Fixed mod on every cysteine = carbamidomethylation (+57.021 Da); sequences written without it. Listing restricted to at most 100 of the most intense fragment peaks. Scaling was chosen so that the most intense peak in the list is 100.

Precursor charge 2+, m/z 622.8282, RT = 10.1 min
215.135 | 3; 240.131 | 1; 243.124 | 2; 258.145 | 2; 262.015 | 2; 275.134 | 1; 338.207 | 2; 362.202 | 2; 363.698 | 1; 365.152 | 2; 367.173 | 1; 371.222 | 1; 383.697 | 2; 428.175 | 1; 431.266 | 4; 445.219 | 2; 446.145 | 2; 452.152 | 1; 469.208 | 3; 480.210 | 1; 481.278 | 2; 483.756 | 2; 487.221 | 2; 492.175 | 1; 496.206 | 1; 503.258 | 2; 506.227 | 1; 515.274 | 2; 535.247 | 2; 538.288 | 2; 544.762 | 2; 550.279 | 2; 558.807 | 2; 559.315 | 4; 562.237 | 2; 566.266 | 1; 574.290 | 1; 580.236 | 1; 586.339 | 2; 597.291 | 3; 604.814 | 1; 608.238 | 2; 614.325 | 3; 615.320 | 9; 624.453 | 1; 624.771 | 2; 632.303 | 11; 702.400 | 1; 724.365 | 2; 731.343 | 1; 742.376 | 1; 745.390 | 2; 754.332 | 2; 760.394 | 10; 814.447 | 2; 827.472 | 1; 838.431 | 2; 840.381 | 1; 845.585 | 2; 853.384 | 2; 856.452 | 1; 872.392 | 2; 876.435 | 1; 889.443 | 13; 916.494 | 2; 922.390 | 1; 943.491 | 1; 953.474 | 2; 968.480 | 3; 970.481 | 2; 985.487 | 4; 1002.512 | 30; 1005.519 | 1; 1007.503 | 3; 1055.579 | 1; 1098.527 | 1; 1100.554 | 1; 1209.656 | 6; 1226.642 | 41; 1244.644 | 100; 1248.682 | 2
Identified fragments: 503.258 = y4, 632.303 = y5 +E, 760.394 = y6 +K, 889.443 = y7 +E, 445.219 = y7(2+), 1002.512 = y8 +L, 856.452 = b7, 970.481 = b8 +N, 1098.527 = b9 +Q, 258.145 = y2-17, 742.376 = y6-18, 985.487 = y8-17, 338.207 = b3-18, 838.431 = b7-18, 953.474 = b8-17, 215.135 = a2, 614.325 = prec-17(2+), 1244.644 = prec
Top candidate: EILEKENNQK (firm, 99%)
Modified residues: none
Precursor error: +0.8 ppm
Matched intensity: 55%
Bonds covered: 8 of 9
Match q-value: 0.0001
Measured neutral mass: 1243.642 Da

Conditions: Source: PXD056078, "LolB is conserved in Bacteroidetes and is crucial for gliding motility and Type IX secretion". Taxon: Flavobacterium johnsoniae. The protein sample was treated with trypsin for digestion. The mass spectrometer used for acquisition was timsTOF Pro.